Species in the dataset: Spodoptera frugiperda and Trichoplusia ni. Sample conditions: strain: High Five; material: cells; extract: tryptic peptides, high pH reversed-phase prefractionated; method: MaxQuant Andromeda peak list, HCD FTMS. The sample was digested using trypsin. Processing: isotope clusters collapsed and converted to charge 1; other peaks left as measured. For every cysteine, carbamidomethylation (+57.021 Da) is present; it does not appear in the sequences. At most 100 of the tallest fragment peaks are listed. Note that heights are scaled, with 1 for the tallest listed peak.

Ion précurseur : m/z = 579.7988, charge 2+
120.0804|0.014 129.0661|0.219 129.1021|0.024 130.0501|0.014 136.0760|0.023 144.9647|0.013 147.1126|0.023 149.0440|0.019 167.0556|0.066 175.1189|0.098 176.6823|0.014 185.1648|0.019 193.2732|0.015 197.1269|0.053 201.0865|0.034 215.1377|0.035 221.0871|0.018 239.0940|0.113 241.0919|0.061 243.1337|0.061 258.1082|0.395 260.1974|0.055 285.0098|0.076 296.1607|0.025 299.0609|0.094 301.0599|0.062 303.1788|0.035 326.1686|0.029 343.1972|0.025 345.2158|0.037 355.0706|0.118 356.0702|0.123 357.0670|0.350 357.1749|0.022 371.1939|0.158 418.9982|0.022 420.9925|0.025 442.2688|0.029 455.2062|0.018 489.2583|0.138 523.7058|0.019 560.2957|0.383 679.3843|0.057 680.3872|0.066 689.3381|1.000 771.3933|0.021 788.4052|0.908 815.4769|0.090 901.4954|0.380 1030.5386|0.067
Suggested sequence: GAELVEAWQR, probability 99%
PTMs: none
Molecular formula: C51H79N15O16
Theoretical neutral mass: 1157.5829 Da
Precursor mass error: +0.1 ppm
Cleavages seen: 8 of 9
Measured neutral mass: 1157.583 Da
Order taken from the database: G1-A2
Assigned peaks:
129.0661: b2
175.1189: y1
201.0865: internal AE
215.1377: internal EL-CO
243.1337: internal EL
258.1082: b3
303.1788: y2
343.1972: a4
371.1939: b4
489.2583: y3
560.2957: y4
689.3381: y5
788.4052: y6
901.4954: y7
1030.5386: y8